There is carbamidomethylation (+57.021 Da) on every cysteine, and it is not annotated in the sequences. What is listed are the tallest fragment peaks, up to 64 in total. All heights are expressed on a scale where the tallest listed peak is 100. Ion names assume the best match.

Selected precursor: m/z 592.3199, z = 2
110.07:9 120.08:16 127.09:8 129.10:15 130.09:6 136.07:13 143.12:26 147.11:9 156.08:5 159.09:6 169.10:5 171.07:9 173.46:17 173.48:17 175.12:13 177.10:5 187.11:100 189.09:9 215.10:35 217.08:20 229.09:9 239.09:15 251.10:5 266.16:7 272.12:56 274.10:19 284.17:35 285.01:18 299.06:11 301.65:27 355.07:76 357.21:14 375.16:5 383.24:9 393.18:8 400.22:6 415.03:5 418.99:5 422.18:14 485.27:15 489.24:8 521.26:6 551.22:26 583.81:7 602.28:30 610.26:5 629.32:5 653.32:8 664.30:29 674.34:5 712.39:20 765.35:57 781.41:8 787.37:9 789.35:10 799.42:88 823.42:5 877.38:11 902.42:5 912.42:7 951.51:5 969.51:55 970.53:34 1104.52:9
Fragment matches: 110.07 = Imm-H; 129.10 = y_1-H2O; 130.09 = y_1-NH3; 147.11 = y_1; 187.11 = a_2; 215.10 = b_2; 266.16 = y_2-H2O; 272.12 = b_3; 284.17 = y_2; 357.21 = internal VGIS; 383.24 = y_3; 400.22 = y_7 2+; 485.27 = y_9 2+; 583.81 = precursor-NH3 2+; 712.39 = y_6; 781.41 = y_7-H2O; 799.42 = y_7
Ranked matches: {"DVGISSELVHK": "99%"}
PTMs: none | Chemical formula: C51H86N14O18 | Matched intensity: 38% | Backbone bonds with an ion: 7 of 10 | Residues the ladder does not order: D1-V2, S6-L8
Another precursor seems to contribute: TDGFTIESCR [z=2] - 175.12 = y_1; 217.08 = b_2; 274.10 = b_3; 422.18 = y_3; 551.22 = y_4; 664.30 = y_5; 765.35 = y_6; 912.42 = y_7

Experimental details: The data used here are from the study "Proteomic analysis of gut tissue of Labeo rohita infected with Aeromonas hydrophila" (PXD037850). In terms of species, the sample is from Labeo rohita. SDS lysis, FASP trypsin digestion, C18 tip cleanup; 1 ug peptides on Easy-nLC 1200 with Orbitrap Fusion, 120 min gradient, DDA, label-free quantification. Sample details: material: intestine tissue; treatment: vehicle (PBS injection); time: 48 hours post infection. Enzyme used for proteolysis: trypsin. The measurements used Orbitrap Fusion as the mass spectrometer and HCD for fragmentation.